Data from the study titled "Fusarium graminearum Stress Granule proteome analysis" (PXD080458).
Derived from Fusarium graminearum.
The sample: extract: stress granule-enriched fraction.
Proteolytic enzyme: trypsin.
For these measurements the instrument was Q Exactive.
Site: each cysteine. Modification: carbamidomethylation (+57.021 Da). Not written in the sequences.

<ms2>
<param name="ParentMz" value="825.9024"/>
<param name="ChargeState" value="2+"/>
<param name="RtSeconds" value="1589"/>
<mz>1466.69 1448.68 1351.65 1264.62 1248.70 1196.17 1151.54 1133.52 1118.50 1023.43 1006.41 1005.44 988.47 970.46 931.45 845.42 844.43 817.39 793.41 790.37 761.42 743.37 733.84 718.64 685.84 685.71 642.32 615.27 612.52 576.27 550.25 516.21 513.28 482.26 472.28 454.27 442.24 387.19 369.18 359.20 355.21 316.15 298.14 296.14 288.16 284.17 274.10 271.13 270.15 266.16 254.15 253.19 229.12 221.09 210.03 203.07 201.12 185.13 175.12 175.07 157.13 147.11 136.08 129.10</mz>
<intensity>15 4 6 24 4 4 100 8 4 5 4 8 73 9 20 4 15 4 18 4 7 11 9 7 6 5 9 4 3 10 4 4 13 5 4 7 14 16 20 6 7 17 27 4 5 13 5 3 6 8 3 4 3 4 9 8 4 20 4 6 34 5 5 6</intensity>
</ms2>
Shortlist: {"ALDSIYGSTTEASAHK": 0.99}
Precursor error: +0.3 ppm
Share of listed intensity explained: 79%
Peak labels:
y1-H2O: 129.10
imm Y: 136.08
y1: 147.11
a2: 157.13
DS-CO internal: 175.07
b2: 185.13
SI internal: 201.12
DS internal: 203.07
YG internal: 221.09
LD internal: 229.12
y2-H2O: 266.16
y2: 284.17
SAH internal: 296.14
LDS-H2O internal: 298.14
LDS internal: 316.15
y3: 355.21
a4: 359.20
b4-H2O: 369.18
b4: 387.19
y4: 442.24
b5-H2O: 482.26
y5: 513.28
y11++: 576.27
y6: 642.32
y14++: 733.84
y7: 743.37
p-NH3++: 817.39
y8: 844.43
y9: 931.45
y10-H2O: 970.46
y10: 988.47
y11-H2O: 1133.52
y11: 1151.54
y12: 1264.62
y13: 1351.65
y14-H2O: 1448.68
y14: 1466.69